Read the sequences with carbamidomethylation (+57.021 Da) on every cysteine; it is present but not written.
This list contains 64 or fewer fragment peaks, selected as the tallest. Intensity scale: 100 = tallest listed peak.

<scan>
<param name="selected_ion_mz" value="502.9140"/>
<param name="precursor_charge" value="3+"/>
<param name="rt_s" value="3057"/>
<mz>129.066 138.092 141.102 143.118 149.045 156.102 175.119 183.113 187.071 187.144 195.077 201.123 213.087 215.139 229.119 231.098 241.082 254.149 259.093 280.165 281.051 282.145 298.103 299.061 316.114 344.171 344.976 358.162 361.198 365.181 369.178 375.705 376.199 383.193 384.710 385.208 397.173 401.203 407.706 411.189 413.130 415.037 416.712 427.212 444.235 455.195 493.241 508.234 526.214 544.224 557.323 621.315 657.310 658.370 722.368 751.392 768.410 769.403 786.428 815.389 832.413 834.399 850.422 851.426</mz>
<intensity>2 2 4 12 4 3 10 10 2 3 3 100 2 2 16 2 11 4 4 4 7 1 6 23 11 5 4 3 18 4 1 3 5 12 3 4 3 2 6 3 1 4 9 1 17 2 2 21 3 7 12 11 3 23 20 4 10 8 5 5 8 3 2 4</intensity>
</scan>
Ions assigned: 175.119 [y1], 361.198 [y2], 508.234 [y3], 621.315 [y4], 722.368 [y5], 850.422 [y6], 229.119 [b2], 358.162 [b3], 544.224 [b5], 657.310 [b6], 344.171 [y2-NH3], 444.235 [y3-CH4SO], 557.323 [y4-CH4SO], 658.370 [y5-CH4SO], 786.428 [y6-CH4SO], 832.413 [y6-H2O], 416.712 [y6-H2O^2], 526.214 [b5-H2O], 201.123 [a2], 187.071 [int EG], 187.144 [int TL-CO], 215.139 [int TL], 231.098 [int EE-CO], 241.082 [int EE-H2O], 259.093 [int EE], 298.103 [int EEG-H2O], 316.114 [int EEG]
Shortlist:
1. DLEEGIQTLM[Oxidation]WR (0.99)
Elemental formula: C65H103N17O22S
Error: +1.2 ppm
Matched intensity: 66%
Bond coverage: 9 of 11
Source protein: Growth hormone variant (GH2, P01242)
Measured neutral mass: 1505.720 Da
Order not fixed by the main ion series: D1-L2, E4-G5

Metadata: Sampled organism(s): Homo sapiens. Digestion enzyme: trypsin. Peptides were fragmented with HCD.